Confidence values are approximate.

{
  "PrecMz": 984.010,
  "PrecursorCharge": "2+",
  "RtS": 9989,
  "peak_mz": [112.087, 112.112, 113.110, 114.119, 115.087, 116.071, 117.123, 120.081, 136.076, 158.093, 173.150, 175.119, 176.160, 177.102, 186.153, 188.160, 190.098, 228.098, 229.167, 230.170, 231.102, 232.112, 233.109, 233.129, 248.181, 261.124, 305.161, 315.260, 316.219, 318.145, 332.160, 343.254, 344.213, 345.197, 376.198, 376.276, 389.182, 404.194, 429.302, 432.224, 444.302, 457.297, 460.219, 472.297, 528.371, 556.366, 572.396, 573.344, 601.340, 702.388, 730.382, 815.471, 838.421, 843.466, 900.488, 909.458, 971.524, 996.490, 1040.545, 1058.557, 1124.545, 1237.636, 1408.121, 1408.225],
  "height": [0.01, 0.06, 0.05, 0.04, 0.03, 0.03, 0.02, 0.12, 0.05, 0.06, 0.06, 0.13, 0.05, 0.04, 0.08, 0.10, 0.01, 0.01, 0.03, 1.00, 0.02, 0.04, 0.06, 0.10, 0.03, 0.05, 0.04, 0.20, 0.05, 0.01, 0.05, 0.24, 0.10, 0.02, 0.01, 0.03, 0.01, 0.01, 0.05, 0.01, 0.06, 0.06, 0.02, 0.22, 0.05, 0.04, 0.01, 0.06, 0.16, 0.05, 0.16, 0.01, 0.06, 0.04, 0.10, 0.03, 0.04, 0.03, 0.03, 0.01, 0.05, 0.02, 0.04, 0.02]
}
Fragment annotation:
ion	m/z
y1 +R	175.12
y8	838.42
y9 +A	909.46
y10 +S	996.49
y12 +GA	1124.55
y13 +L	1237.64
b1 +(+229.16)-I	343.25
b2 +E	472.30
b3 +E	601.34
b4 +E	730.38
b5 +L	843.47
b6 +G	900.49
b7 +A	971.52
b8 +S	1058.56
y1-NH3	158.09
y2-NH3	305.16
b8-H2O	1040.55
a1	315.26
a2	444.30
a3	573.34
a4	702.39
a5	815.47
internal-PY-CO	233.13
internal-PY	261.12
internal-APY	332.16
internal-PYAG	389.18
internal-PYAGA	460.22
R-NH3 immonium	112.09
F immonium	120.08
Y immonium	136.08
tag ion	230.17
Suggested sequence: (+229.16)-IEEELGASAPYAGAGFR
Conf.: 99%
Mods: a TMT 6/10/11-plex tag on the N-terminus; Monoisotopic mass: 1965.9999 Da; Backbone bonds with an ion: 10 of 16; Source protein: phosphopyruvate hydratase (EMIHUDRAFT_465926, R1D5G4); Position in protein: 453-469; Organism: Emiliania huxleyi; Neutral mass: 1966.005 Da

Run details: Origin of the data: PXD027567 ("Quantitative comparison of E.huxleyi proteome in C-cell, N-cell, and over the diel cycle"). Derived from Emiliania huxleyi. Digest: trypsin. Instrument and fragmentation method: Q Exactive HF, HCD.